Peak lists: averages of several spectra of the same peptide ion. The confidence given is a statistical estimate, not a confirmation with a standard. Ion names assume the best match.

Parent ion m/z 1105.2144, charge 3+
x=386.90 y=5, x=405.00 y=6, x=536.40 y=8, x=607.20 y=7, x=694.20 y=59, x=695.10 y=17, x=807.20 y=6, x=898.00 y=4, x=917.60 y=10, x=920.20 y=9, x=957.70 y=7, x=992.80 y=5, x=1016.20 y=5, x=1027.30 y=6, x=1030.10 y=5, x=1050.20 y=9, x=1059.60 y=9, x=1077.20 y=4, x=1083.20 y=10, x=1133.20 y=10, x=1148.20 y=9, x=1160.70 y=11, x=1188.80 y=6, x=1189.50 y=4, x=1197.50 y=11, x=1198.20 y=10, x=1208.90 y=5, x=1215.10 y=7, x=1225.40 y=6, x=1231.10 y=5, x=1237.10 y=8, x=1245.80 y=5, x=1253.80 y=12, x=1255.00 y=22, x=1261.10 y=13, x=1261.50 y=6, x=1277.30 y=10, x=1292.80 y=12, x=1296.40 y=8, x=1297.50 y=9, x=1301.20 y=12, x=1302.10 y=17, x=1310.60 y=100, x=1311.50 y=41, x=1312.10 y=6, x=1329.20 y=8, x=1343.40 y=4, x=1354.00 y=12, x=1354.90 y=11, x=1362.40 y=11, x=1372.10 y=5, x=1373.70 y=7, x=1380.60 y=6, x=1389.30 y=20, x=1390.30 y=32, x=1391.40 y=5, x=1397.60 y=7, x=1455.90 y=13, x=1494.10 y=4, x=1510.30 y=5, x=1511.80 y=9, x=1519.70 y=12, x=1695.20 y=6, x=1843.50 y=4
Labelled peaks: 405.00 (y3); 536.40 (y4); 607.20 (y5); 694.20 (y6); 807.20 (y7); 920.20 (y8); 1362.40 (y12); 957.70 (y17²⁺); 992.80 (y18²⁺); 917.60 (b8); 1083.20 (b20²⁺); 1133.20 (b21²⁺); 1197.50 (b22²⁺); 1253.80 (b23²⁺); 1310.60 (b24²⁺); 1354.00 (b25²⁺); 1519.70 (b28²⁺); 1380.60 (b26-H2O²⁺); 1302.10 (b24-NH3²⁺ or b24-H2O²⁺); 695.10 (y6 isotope)
Peptide matches:
#1 MSITKDQIIEAVAAM[+15.9949]SVM[+15.9949]DVVELISAMEEK | fairly confident
#2 M[+15.9949]SITKDQIIEAVAAM[+15.9949]SVMDVVELISAMEEK | doubtful
These differ only in where the modification sits.
Modified residues: oxidation on M15 and oxidation on M18
Monoisotopic mass: 3312.6213 Da
Share of listed intensity explained: 45%
From protein: Large ribosomal subunit protein bL12 (rplL, P0A7K2)
Protein's organism: Escherichia coli

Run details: The biological source of the sample is Escherichia coli. Note that fragmentation was by CID. The fragment scans are low resolution (about ±0.5 m/z).